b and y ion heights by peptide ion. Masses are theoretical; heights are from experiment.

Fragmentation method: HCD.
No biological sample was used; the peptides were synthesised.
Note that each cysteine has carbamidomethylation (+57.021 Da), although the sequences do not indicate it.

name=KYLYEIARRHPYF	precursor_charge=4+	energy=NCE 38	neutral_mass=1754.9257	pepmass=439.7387
Peak	mz	rel_int	Annotation
1	166.086	100.0	y1
2	292.166	11.9	b2
3	329.150	14.7	y2
4	405.250	28.9	b3
5	426.202	12.5	y3
6	438.235	1.2	y6++
7	441.242	4.0	b7++
8	444.251	1.8	b10+++
9	473.754	19.5	y7++
10	519.293	4.1	b8++
11	530.296	48.8	y8++
12	568.313	14.1	b4
13	594.817	46.6	y9++
14	597.343	2.9	b9++
15	676.349	25.0	y10++
16	697.356	1.8	b5
17	732.891	7.0	y11++
18	881.477	2.9	b7
$$$$

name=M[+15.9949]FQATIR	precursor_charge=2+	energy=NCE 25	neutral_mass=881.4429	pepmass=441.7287
Peak	mz	rel_int	Annotation
1	175.119	13.8	y1
2	288.203	10.9	y2
3	294.677	3.0	y5++
4	295.111	17.7	b2
5	368.211	1.8	y6++
6	389.251	27.3	y3
7	423.170	19.7	b3
8	460.288	76.6	y4
9	494.207	3.0	b4
10	588.346	100.0	y5
11	595.254	0.6	b5
12	735.415	28.1	y6
$$$$

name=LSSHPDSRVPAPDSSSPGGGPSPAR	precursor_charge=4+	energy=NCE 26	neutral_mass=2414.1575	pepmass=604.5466
Peak	mz	rel_int	Annotation
1	175.119	7.3	y1
2	201.123	2.8	b2
3	264.150	22.5	y5++
4	292.661	4.7	y6++
5	321.172	2.3	y7++
6	343.209	9.8	y3
7	398.209	100.0	y9++
8	425.214	6.2	b4
9	430.241	6.2	y4
10	441.725	9.6	y10++
11	453.893	3.0	b13+++
12	482.904	3.6	b14+++
13	527.294	30.0	y5
14	573.276	3.7	b17+++
15	574.296	7.5	b11++
16	584.315	10.9	y6
17	586.271	9.0	y13++
18	592.283	4.9	b18+++
19	611.290	4.1	b19+++
20	630.298	7.4	b20+++
21	637.294	5.2	b6
22	641.337	12.7	y7
23	680.336	8.6	b13++
24	698.358	26.2	y8
25	723.852	5.5	b14++
26	767.368	17.6	b15++
27	768.376	10.0	y17++
28	795.411	20.2	y9
29	810.884	66.0	b16++
30	887.921	9.6	b18++
31	916.432	6.2	b19++
32	944.943	11.7	b20++
$$$$